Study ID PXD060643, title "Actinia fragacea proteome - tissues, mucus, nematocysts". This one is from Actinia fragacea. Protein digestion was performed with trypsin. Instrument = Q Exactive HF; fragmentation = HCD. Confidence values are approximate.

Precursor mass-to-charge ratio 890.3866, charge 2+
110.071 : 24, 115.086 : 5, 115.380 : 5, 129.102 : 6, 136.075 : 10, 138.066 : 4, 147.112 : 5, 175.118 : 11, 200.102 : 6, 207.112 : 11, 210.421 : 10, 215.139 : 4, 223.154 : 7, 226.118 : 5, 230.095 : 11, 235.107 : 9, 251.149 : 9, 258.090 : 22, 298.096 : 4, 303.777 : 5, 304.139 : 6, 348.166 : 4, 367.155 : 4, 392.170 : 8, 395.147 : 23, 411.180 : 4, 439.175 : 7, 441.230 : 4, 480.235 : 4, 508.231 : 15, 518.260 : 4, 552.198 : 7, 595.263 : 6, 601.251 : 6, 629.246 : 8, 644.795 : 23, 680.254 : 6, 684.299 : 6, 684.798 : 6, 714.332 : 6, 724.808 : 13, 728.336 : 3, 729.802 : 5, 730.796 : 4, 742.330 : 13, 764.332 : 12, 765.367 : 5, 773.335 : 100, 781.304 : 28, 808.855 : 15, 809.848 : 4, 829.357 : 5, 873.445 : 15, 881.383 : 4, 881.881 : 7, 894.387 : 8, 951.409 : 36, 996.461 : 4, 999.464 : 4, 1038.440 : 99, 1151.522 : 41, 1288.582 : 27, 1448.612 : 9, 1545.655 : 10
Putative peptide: YAPC[Carbamidomethyl]HLSGITQC[Carbamidomethyl]GC[Carbamidomethyl]R - 99%
Elemental formula: C72H114N24O23S3 | Calculated mass: 1778.7651 Da | Explained intensity: 83% | Backbone bonds with an ion: 13 of 14 | Precursor neutral mass: 1778.759 Da | Residues whose order the peaks leave open: G13-C14
Annotated peaks: H immonium (110.071) | Y immonium (136.075) | y1 (175.118) | a2 (207.112) | internal-IT (215.139) | internal-HL-CO (223.154) | internal-PC[Carbamidomethyl]-CO (230.095) | b2 (235.107) | internal-HL (251.149) | internal-PC[Carbamidomethyl] (258.090) | internal-C[Carbamidomethyl]H (298.096) | y3 (392.170) | internal-PC[Carbamidomethyl]H (395.147) | internal-C[Carbamidomethyl]HL (411.180) | internal-PC[Carbamidomethyl]HL (508.231) | y4 (552.198) | internal-PC[Carbamidomethyl]HLS (595.263) | a5 (601.251) | b5 (629.246) | y11^2 (644.795) | y5 (680.254) | a6 (714.332) | y12^2 (724.808) | b6 (742.330) | y13-H2O^2 (764.332) | y13^2 (773.335) | y6 (781.304) | y14^2 (808.855) | b7 (829.357) | parent-H2O^2 (881.383) | parent-H2O^2 M+1 (881.881) | y7 (894.387) | y8 (951.409) | b9 (999.464) | y9 (1038.440) | y10 (1151.522) | y11 (1288.582) | y12 (1448.612) | y13 (1545.655)